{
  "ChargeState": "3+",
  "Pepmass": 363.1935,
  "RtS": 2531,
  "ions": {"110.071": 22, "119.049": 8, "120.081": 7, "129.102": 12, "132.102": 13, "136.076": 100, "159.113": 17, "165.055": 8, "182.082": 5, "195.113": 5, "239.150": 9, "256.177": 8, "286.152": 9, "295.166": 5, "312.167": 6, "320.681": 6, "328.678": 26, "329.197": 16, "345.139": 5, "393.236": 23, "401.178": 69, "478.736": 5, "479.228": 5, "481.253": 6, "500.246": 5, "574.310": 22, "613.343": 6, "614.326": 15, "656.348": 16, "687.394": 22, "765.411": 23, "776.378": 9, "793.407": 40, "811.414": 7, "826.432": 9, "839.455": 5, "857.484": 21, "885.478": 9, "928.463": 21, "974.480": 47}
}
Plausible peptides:
#1 REDVRHYL | very strong
Modified residues: none; Molecular formula: C47H74N16O14; Calculated monoisotopic mass: 1086.5570 Da; Precursor mass error: +1.5 ppm; Explained intensity: 59%; Bond coverage: 6 of 7; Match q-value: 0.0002; Source protein: Plectin (PLEC, Q15149); Species: Homo sapiens; Order not shown by the fragments: R1-E2
Identified fragments: {"y1": 132.102, "y2": 295.166, "y5": 687.394, "b2": 286.152, "b3": 401.178, "b4": 500.246, "b5": 656.348, "b5 2+": 328.678, "b6": 793.407, "b7 2+": 478.736, "b6-NH3": 776.378, "a6": 765.411, "VR internal": 256.177, "VRH internal": 393.236, "imm(H)": 110.071, "imm(Y)": 136.076}

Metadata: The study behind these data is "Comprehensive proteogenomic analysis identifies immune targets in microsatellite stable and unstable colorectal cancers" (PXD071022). The sample was obtained from Homo sapiens. The sample: material: primary tumor tissue (large intestine); clinical group: colorectal adenocarcinoma; extract: HLA class I peptides (W6/32 immunoprecipitation). Undigested sample; no protease applied. The instrument was Orbitrap Ascend.